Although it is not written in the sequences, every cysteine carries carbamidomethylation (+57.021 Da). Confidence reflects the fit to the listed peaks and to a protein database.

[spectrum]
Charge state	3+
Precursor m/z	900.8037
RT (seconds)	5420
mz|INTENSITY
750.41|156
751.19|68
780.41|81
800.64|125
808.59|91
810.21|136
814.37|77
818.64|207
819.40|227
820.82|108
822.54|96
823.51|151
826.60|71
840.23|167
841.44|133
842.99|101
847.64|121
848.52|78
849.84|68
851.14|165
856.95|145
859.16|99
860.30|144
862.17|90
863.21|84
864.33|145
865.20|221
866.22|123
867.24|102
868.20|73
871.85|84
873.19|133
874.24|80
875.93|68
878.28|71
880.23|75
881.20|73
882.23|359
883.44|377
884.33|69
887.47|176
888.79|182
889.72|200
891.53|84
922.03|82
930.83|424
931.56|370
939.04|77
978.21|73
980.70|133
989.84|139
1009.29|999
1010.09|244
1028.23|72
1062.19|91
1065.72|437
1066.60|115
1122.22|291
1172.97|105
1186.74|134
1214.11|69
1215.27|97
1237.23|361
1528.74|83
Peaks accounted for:
m/z 1009.29: y18++
m/z 1065.72: y19++
m/z 930.83: y16++
m/z 1237.23: y22++
m/z 1122.22: y20++
m/z 818.64: y6
m/z 889.72: y7
m/z 1186.74: y21++
m/z 980.70: y17++
m/z 800.64: y6-H2O
ID: INTEILGVSVDSVFSHLAWVQTER, probability 0.99
Elemental formula: C121H190N32O38 | Calculated mass: 2699.3919 Da | Precursor mass error: -1.0 ppm

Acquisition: Protease used: trypsin. These are CID spectra. Fragment tolerance: 0.5 m/z.